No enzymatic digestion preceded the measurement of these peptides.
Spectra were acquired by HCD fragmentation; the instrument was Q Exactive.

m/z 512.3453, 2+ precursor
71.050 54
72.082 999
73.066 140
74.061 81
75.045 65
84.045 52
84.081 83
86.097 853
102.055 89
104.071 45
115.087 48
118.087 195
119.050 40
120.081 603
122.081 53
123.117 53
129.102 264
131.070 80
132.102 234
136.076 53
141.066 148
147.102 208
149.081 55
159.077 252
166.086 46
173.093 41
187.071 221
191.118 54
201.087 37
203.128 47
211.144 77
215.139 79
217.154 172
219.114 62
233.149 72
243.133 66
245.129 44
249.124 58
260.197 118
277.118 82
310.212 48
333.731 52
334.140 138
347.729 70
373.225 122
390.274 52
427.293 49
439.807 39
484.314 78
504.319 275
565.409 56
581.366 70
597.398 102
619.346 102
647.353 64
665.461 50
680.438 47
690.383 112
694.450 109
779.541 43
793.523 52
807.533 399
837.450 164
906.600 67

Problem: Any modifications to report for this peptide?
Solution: No.

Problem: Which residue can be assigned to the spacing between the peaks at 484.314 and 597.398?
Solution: The gap amounts to 113.084; the matching residue is leucine or isoleucine (L/I) at residue mass 113.084.

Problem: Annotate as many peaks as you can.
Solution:
m/z 118.087: y1 +V
m/z 217.154: y2 +V
m/z 427.293: y4 +PL
m/z 243.133: b2 +LE
m/z 484.314: b4 +KI
m/z 597.398: b5 +I
m/z 694.450: b6 +P
m/z 347.729: b6++
m/z 807.533: b7 +L
m/z 906.600: b8 +V
m/z 215.139: a2
m/z 779.541: a7
m/z 310.212: internal PLV
m/z 72.082: Imm-V
m/z 84.045: Imm-E-H2O
m/z 84.081: Imm-K-NH3
m/z 86.097: Imm-L/I
m/z 102.055: Imm-E

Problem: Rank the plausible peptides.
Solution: LEKIIPLVV, probability 99%
Probably co-isolated: GEFADPFKL [z=2] - y1 132.102, b2 187.071, y2 260.197, b3 334.140, y4 504.319, y5 619.346, y6 690.383, y7 837.450